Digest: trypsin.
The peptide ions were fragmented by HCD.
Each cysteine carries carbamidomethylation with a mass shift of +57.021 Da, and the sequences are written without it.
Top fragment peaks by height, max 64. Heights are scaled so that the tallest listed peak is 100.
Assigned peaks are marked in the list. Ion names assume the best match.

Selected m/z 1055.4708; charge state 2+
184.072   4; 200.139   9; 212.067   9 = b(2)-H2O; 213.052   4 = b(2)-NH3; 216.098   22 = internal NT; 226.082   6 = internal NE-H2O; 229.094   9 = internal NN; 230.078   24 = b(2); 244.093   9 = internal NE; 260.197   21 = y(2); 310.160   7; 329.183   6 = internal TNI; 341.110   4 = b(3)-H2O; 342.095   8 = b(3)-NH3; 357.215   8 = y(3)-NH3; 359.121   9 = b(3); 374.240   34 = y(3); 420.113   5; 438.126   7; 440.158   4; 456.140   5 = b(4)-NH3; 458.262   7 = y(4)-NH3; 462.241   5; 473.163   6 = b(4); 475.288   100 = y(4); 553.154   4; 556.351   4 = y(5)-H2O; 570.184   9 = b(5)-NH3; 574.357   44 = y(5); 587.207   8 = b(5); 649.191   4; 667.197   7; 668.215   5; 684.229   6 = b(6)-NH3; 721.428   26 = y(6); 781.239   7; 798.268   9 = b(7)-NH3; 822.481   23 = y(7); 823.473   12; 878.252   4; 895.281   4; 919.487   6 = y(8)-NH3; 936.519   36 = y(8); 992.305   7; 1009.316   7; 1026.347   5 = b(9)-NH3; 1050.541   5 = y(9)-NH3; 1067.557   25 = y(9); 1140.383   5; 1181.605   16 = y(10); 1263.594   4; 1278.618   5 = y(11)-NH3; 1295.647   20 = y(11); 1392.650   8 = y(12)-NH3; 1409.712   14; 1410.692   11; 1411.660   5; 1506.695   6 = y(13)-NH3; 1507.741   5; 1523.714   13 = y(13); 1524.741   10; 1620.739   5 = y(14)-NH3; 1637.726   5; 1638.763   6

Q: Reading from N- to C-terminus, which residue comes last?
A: K = lysine.

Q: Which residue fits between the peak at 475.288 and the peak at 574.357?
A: Gap of 99.069 observed, consistent with residue mass 99.068 for valine (V).

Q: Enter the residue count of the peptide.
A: 18 amino acid residues.

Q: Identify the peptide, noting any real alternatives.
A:
1. DNENNNNNNMNTFVTNIK | 99%

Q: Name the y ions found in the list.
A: y2, y3, y4, y5, y6, y7, y8, y9, y10, y11 and y13.

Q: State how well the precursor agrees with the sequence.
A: That is an error of +4.2 ppm, since the calculated m/z is 1055.4663.

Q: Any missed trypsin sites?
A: No, none.